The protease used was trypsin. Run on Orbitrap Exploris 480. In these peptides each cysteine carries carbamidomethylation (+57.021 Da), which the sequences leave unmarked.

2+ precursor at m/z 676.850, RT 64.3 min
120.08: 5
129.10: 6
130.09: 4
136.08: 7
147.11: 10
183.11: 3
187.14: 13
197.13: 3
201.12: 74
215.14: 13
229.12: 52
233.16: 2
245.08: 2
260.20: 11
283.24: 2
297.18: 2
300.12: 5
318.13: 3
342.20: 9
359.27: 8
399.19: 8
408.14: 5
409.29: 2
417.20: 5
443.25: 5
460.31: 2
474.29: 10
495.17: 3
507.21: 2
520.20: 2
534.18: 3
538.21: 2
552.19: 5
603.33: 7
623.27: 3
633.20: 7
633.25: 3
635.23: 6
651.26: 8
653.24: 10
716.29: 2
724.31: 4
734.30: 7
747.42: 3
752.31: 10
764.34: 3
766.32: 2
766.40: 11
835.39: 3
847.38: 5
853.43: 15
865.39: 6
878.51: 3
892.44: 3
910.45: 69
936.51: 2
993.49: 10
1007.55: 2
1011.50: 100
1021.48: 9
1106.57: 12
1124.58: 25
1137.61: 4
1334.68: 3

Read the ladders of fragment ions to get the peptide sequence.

With m/z 676.850 and charge 2+, the precursor has a neutral mass of 1351.685 Da.

Series: y; read from: C-terminus; start: water plus a proton (19.018):
y1 147.11: +128.09 = K
y2 260.20: +113.09 = L/I
y3 359.27: +99.07 = V
y4 474.29: +115.02 = D
y5 603.33: +129.04 = E
y6 766.40: +163.07 = Y
y7 853.43: +87.03 = S
y8 910.45: +57.02 = G
y9 1011.50: +101.05 = T
y10 1124.58: +113.08 = L/I
The whole peptide (MH+) lies 228.11 above the last y ion, matching a gap that could be D + L/I, or E + V, or M + P

Stepping through the b ions from the N-terminus, beginning from a proton (1.007):
b2 229.12: +228.11 = a gap that could be D + L/I, or E + V, or M + P
b3 342.20: +113.08 = L/I
b4 443.25: +101.05 = T

What the steps support is <gap 228.11>LTGSYEDVLK; they leave the rest open. L stands for leucine or isoleucine, which have the same mass.

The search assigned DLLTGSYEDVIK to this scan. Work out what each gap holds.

228.11 = DL (calculated 228.111)
Calculated mass 1351.687 Da; observed 1351.685 Da.

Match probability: 99%
What each peak is: y1 147.11, y2 260.20, y3 359.27, y4 474.29, y5 603.33, y6 766.40, y7 853.43, y8 910.45, y9 1011.50, y10 1124.58, b2 229.12, b3 342.20, b4 443.25, y1-H2O 129.10, y1-NH3 130.09, y8-H2O 892.44, y9-H2O 993.49, y10-H2O 1106.57, a2 201.12, int. LT-CO 187.14, int. LT-H2O 197.13, int. LT 215.14, int. ED 245.08, int. YED 408.14, int. SYED 495.17, int. YEDV 507.21, Y immonium 136.08